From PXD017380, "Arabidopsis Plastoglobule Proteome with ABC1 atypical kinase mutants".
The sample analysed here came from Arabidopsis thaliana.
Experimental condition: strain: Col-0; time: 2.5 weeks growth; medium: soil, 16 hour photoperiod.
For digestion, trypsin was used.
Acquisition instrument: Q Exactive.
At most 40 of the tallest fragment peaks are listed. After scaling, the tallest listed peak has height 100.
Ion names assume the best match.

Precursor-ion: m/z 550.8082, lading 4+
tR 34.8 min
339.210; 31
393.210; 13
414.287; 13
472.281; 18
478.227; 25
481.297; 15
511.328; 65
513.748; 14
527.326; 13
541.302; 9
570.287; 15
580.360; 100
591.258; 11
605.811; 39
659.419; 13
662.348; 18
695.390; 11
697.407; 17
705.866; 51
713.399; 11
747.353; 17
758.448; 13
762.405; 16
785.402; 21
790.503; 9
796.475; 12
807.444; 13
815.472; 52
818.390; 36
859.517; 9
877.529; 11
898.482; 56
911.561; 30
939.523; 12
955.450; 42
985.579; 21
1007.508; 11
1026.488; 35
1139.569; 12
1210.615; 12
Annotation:
  339.210 b7++
  478.227 y9++
  513.748 y10++
  570.287 y11++
  580.360 b6
  605.811 y12++
  662.348 y13++
  705.866 y14++
  747.353 y7
  762.405 y15++
  790.503 b8
  818.390 y8
  859.517 b9-H2O
  877.529 b9
  955.450 y9
  1026.488 y10
  1139.569 y11
  1210.615 y12
ID: VVRGPAPLSLALAHADIDEAGK 90%
Mods: none; Molecular formula: C97H162N28O30; Calculated monoisotopic mass: 2199.2012 Da; Mass error: +1.1 ppm; Intensity explained: 52%; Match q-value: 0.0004; Neutral mass: 2199.204 Da; Order not shown by the fragments: V1-A6, D16-K22